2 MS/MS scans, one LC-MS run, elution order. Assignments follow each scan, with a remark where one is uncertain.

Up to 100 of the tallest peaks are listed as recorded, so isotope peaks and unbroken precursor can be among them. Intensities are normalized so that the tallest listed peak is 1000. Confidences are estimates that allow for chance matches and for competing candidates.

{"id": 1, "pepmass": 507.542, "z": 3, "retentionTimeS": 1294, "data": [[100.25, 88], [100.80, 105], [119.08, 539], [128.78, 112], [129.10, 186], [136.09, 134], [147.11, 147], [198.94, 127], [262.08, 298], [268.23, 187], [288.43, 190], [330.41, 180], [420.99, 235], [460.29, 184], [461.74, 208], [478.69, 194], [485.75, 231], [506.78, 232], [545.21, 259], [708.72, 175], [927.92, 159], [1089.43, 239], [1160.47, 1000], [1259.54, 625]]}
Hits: {"TC[Carbamidomethyl]VADESH[Carbamidomethyl]AGC[Carbamidomethyl]EK": 0.20, "TC[Carbamidomethyl]VADE[Carbamidomethyl]SHAGC[Carbamidomethyl]EK": 0.10, "TC[Carbamidomethyl]VADESHAGC[Carbamidomethyl]E[Carbamidomethyl]K": 0.05, "TC[Carbamidomethyl]VAD[Carbamidomethyl]ESHAGC[Carbamidomethyl]EK": 0.05}
Fragment assignments (first sequence): 147.11 y(1), 1089.43 y(9), 545.21 y(9)(2+), 1160.47 y(10), 1259.54 y(11), 262.08 b(2), 129.10 y(1)-H2O, 478.69 y(8)-H2O(2+)

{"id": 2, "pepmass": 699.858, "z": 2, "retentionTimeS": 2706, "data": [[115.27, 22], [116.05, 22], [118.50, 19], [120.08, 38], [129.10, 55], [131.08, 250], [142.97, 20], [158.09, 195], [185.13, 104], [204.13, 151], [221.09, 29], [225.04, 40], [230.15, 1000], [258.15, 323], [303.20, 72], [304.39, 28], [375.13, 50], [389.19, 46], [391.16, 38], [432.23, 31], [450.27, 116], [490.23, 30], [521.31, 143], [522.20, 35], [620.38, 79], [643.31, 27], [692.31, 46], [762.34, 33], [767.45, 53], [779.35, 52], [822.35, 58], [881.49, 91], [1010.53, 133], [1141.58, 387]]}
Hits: {"[Carbamidomethyl]-TVMENFVAFVGK": 0.55}
Fragment assignments: 204.13 y(2), 303.20 y(3), 450.27 y(4), 521.31 y(5), 620.38 y(6), 767.45 y(7), 881.49 y(8), 1010.53 y(9), 1141.58 y(10), 258.15 b(2), 389.19 b(3), 779.35 b(6), 129.10 y(1)-H2O, 131.08 a(1), 230.15 a(2), 375.13 MEN internal, 432.23 NFVA internal, 490.23 ENFV internal, 522.20 MENF internal, 120.08 imm. F

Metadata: Digestion protease: trypsin. Fragmentation: HCD.